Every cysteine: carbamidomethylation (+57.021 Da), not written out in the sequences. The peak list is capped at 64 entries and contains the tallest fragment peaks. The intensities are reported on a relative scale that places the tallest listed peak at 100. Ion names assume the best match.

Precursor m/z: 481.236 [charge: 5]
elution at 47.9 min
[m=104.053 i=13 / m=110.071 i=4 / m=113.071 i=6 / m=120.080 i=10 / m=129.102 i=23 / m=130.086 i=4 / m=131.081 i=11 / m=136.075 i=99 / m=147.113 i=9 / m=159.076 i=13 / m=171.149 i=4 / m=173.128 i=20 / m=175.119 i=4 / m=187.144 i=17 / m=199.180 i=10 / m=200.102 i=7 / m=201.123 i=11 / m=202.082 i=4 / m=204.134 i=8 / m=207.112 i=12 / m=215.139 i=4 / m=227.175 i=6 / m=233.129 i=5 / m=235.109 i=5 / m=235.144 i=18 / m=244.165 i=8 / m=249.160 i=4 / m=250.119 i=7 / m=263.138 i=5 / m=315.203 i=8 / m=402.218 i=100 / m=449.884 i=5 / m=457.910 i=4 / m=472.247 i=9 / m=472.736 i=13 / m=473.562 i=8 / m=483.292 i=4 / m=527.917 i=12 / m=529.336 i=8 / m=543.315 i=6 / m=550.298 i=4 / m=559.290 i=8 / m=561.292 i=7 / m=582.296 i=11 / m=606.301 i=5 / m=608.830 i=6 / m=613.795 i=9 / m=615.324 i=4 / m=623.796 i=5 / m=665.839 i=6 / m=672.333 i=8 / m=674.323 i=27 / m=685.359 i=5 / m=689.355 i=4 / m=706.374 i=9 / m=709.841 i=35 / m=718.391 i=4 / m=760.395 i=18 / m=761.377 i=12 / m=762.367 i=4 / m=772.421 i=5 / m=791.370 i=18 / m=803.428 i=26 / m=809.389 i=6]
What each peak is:
imm. Y: 136.075
y13 2+: 709.841
y12 2+: 674.323
y1-H2O: 129.102
y14 2+: 791.370
imm. M: 104.053
y14 3+: 527.917
a2: 199.180
y1: 147.113
y2: 244.165
y13 3+: 473.562
y6: 672.333
b5: 559.290
y7: 809.389
b2: 227.175
y12 3+: 449.884
y1-NH3: 130.086
imm. H: 110.071
Possible peptides:
  LLSNMYVYAGSEHKHDAQNPK (fairly confident)
Mods: none | Formula: C105H160N30O33S | Share of listed intensity explained: 39% | Organism: Bacteroides intestinalis
Another precursor seems to contribute: GTPYDIPAK (2+, m/z 481.25): b2 159.076, y3 315.203, y5 543.315, y6 706.374, y7 803.428

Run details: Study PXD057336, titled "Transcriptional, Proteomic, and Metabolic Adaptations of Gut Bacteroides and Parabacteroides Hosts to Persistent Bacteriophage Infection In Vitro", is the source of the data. Cleavage enzyme: trypsin. Mass spectrometer: Orbitrap Exploris 480. Fragmentation method: HCD.